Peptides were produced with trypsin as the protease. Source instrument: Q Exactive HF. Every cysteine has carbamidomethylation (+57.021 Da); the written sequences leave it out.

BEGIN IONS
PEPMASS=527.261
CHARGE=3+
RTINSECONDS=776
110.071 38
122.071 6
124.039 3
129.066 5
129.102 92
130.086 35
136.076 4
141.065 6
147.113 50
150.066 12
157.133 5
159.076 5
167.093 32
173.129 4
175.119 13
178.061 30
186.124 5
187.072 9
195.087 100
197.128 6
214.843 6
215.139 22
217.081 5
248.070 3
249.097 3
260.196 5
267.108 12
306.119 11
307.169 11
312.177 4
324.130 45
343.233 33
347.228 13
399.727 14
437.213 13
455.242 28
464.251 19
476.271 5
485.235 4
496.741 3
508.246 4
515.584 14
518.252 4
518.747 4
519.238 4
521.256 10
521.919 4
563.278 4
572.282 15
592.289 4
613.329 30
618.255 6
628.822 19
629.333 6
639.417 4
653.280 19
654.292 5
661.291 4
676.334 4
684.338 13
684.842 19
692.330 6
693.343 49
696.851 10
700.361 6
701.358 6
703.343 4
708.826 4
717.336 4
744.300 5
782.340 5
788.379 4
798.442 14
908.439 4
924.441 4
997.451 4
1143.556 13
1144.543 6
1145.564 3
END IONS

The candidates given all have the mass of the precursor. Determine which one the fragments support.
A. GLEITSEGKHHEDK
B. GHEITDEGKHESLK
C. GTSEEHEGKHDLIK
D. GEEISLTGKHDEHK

It's B: GHEITDEGKHESLK.

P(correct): 99%
Fragment annotation: 110.071 (Imm-H), 129.102 (y1-H2O), 130.086 (y1-NH3), 147.113 (y1), 159.076 (internal EG-CO), 167.093 (a2), 186.124 (internal GK), 187.072 (internal EG), 195.087 (b2), 197.128 (internal IT-H2O), 215.139 (internal IT), 217.081 (internal TD), 249.097 (internal HE-H2O), 260.196 (y2), 267.108 (internal HE), 306.119 (b3-H2O), 307.169 (y5++), 324.130 (b3), 347.228 (y3), 399.727 (y7++), 437.213 (b4), 455.242 (y8-H2O++), 464.251 (y8++), 476.271 (y4), 521.256 (p-H2O+++), 563.278 (y10-H2O++), 572.282 (y10++), 613.329 (y5), 628.822 (y11++), 653.280 (b6), 684.338 (y12-H2O++), 684.842 (y12-NH3++), 693.343 (y12++), 708.826 (b13-NH3++), 717.336 (b13++), 782.340 (b7), 798.442 (y7), 1143.556 (y10)